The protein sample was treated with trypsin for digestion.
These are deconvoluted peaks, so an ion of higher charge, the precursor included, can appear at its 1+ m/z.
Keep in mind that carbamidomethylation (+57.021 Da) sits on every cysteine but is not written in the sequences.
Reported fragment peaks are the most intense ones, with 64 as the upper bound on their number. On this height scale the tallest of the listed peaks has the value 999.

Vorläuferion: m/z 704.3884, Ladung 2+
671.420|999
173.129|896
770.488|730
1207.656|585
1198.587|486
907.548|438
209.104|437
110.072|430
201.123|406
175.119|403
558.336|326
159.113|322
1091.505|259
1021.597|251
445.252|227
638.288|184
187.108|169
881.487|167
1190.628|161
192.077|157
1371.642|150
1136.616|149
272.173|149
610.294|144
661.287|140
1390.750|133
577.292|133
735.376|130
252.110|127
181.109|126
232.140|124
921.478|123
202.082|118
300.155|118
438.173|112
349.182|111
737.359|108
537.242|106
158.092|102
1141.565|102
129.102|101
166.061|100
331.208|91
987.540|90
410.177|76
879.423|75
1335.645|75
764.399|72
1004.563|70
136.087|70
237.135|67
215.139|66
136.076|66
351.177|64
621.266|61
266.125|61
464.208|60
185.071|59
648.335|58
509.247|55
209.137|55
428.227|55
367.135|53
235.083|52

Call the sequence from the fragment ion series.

For the precursor at m/z 704.3884 in charge state 2+, the neutral mass is 1406.762 Da.

y ladder from the C-terminus, baseline water + proton = 19.018:
y1 175.119: +156.101 = R
y2 232.140: +57.021 = G
y3 331.208: +99.068 = V
y4 445.252: +114.044 = N
y5 558.336: +113.084 = L/I
y6 671.420: +113.084 = L/I
y7 770.488: +99.068 = V
y8 907.548: +137.060 = H
y9 1021.597: +114.049 = N
y10 1136.616: +115.019 = D
y11 1207.656: +71.040 = A
From the last y ion up to MH+: 200.11 = possibly L/I + S, or T + V (order not shown)

b series, N-terminal residue first, counted from a proton (1.007):
b2 201.123: +200.116 = possibly L/I + S, or T + V (order not shown)
b 638.288: +437.165 = a gap (residues unknown)
b 737.359: +99.071 = V

These steps get as far as <gap 200.116>ADNHVLLNVGR, leaving the gaps open. L = Leu or Ile.

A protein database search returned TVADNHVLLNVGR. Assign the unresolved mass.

200.116: TV, 200.116 by calculation
The whole peptide comes to 1406.763 Da, against 1406.762 measured.

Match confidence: secure
Annotation:
| m/z | ion |
|---|---|
| 110.07 | imm. H |
| 158.09 | y1-17 |
| 173.13 | a2 |
| 175.12 | y1 |
| 201.12 | b2 |
| 232.14 | y2 |
| 237.14 | internal-HV |
| 252.11 | internal-NH |
| 331.21 | y3 |
| 351.18 | internal-NHV |
| 367.14 | internal-DNH |
| 428.23 | y4-17 |
| 438.17 | internal-ADNH |
| 445.25 | y4 |
| 558.34 | y5 |
| 610.29 | a6 |
| 621.27 | b6-17 |
| 638.29 | b6 |
| 671.42 | y6 |
| 737.36 | b7 |
| 770.49 | y7 |
| 907.55 | y8 |
| 1004.56 | y9-17 |
| 1021.60 | y9 |
| 1136.62 | y10 |
| 1190.63 | y11-17 |
| 1207.66 | y11 |